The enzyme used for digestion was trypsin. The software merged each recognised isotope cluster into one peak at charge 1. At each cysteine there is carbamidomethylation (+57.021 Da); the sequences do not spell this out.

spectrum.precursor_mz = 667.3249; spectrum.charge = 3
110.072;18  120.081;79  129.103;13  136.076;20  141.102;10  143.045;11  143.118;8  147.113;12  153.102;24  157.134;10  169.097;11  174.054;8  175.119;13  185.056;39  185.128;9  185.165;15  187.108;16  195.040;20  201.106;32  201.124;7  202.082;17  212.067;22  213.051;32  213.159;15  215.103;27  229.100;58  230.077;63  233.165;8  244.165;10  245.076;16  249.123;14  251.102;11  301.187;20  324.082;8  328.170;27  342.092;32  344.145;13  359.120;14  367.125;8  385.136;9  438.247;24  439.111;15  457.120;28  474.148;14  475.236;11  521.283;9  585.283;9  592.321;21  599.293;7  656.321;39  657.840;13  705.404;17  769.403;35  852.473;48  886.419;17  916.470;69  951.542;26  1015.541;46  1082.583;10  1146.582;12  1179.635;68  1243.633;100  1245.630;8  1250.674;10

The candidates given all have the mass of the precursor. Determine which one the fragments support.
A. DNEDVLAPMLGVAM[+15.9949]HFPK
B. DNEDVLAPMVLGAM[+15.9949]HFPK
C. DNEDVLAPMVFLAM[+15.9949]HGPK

C
Matched fragment ions of the b and y series: 9 for A, 10 for B and 15 for C.

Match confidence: 0.99
Peak labels: 1243.63 -> y11, 120.08 -> immonium F, 916.47 -> y8, 1179.64 -> y11-CH4SO, 230.08 -> b2, 229.10 -> internal PM, 852.47 -> y8-CH4SO, 1015.54 -> y9, 656.32 -> y6, 769.40 -> y7, 213.05 -> b2-NH3, 342.09 -> b3-NH3, 201.11 -> internal PM-CO, 457.12 -> b4-NH3, 215.10 -> internal DV, 328.17 -> internal PMV, 951.54 -> y9-CH4SO, 438.25 -> y4, 212.07 -> b2-H2O, 592.32 -> y6-CH4SO, 301.19 -> y3, 110.07 -> immonium H, 202.08 -> a2, 705.40 -> y7-CH4SO, 245.08 -> internal ED, 187.11 -> internal DV-CO, 185.17 -> internal VL-CO, 213.16 -> internal VL, 359.12 -> b3, 474.15 -> b4, 344.15 -> internal EDV, 129.10 -> y1-H2O, 657.84 -> y12^2+, 147.11 -> y1, 1146.58 -> y10, 475.24 -> internal PMVF, 169.10 -> internal AP, 1082.58 -> y10-CH4SO, 157.13 -> internal LA-CO, 1250.67 -> y12-CH4SO, 141.10 -> internal AP-CO, 244.17 -> y2, 185.13 -> internal LA, 521.28 -> y5-CH4SO, 585.28 -> y5